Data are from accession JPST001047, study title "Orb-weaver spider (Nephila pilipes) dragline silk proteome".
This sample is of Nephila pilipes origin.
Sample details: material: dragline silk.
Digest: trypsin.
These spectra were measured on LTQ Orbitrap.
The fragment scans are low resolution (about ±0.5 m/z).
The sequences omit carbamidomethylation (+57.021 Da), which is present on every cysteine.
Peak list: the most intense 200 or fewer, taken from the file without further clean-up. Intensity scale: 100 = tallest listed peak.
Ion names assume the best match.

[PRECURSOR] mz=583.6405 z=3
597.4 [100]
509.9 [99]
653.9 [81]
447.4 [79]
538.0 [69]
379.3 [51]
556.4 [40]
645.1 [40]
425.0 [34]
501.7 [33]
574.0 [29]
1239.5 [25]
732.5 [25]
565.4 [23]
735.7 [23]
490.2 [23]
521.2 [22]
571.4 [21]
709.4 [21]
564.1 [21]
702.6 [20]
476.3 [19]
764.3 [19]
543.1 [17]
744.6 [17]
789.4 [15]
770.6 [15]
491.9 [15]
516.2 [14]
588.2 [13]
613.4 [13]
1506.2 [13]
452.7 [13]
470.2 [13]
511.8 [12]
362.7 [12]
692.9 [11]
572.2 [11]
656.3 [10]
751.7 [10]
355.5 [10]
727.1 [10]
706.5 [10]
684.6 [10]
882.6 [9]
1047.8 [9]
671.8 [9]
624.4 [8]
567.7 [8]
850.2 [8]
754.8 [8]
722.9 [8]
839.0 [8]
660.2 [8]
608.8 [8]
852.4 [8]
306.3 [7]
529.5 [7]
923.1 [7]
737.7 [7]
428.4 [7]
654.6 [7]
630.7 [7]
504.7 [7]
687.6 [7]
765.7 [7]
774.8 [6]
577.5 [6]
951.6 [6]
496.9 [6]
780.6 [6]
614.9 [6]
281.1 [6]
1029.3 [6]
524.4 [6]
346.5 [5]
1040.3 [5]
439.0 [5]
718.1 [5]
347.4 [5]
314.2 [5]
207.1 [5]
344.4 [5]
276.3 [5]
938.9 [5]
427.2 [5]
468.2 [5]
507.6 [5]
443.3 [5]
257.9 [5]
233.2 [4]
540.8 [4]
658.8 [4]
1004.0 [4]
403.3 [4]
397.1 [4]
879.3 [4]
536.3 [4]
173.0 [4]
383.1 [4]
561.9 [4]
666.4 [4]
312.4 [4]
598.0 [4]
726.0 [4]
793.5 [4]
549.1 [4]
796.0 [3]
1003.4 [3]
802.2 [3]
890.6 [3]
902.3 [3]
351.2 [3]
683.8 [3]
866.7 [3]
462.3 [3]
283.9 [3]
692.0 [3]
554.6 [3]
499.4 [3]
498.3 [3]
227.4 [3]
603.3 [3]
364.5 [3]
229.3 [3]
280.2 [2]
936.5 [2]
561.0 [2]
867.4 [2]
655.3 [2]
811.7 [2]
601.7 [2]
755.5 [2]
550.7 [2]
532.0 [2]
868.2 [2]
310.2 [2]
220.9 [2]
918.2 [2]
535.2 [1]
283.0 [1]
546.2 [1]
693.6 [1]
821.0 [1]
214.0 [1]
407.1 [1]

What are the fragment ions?
y2 276.3, b4 443.3, y9^2 470.2, b10-18^2 476.3, y4 509.9, b11-18^2 511.8, b11^2 521.2, b5 556.4, y12-18^2 588.2, y12^2 597.4, y13^2 653.9, b14-18^2 692.9, y6 709.4, y8 867.4, b9 882.6, b13 1239.5

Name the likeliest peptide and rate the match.
EISLLPSAASAQAYAEK - very strong

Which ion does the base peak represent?
m/z 597.4 is due to y12^2, that is, the last 12 residues (PSAASAQAYAEK), charge 2+.

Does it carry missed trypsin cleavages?
None were missed.

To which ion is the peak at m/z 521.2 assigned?
The peak at m/z 521.2 is b11^2: the first 11 residues (EISLLPSAASA), charge 2+.

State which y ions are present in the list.
y2, y4, y6, y8, y9, y12 and y13.